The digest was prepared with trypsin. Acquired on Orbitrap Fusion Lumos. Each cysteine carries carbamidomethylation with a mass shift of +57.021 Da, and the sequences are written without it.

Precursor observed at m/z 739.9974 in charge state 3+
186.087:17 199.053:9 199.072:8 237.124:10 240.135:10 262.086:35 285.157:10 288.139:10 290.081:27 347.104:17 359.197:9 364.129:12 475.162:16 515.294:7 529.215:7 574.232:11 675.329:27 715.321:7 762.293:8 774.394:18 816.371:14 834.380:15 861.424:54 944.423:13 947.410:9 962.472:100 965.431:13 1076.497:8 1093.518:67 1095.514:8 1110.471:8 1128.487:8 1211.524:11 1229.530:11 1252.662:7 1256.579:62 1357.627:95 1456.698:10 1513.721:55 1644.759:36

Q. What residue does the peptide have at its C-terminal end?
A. K, lysine.

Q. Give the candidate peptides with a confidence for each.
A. CEGQVMGVTYMTSVCRPDK
Posterior probability: 0.99
Lower-ranked matches: none close

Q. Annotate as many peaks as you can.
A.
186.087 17 internal-GQ
199.053 9 unknown
199.072 8 unknown
237.124 10 unknown
240.135 10 unknown
262.086 35 a2
285.157 10 internal-GQV
288.139 10 internal-VMG
290.081 27 b2
347.104 17 b3
359.197 9 y3
364.129 12 unknown
475.162 16 b4
515.294 7 y4
529.215 7 unknown
574.232 11 b5
675.329 27 y5
715.321 7 unknown
762.293 8 b7
774.394 18 y6
816.371 14 unknown
834.380 15 unknown
861.424 54 y7
944.423 13 unknown
947.410 9 unknown
962.472 100 y8
965.431 13 unknown
1076.497 8 y9-NH3
1093.518 67 y9
1095.514 8 unknown
1110.471 8 unknown
1128.487 8 unknown
1211.524 11 unknown
1229.530 11 unknown
1252.662 7 unknown
1256.579 62 y10
1357.627 95 y11
1456.698 10 y12
1513.721 55 y13
1644.759 36 y14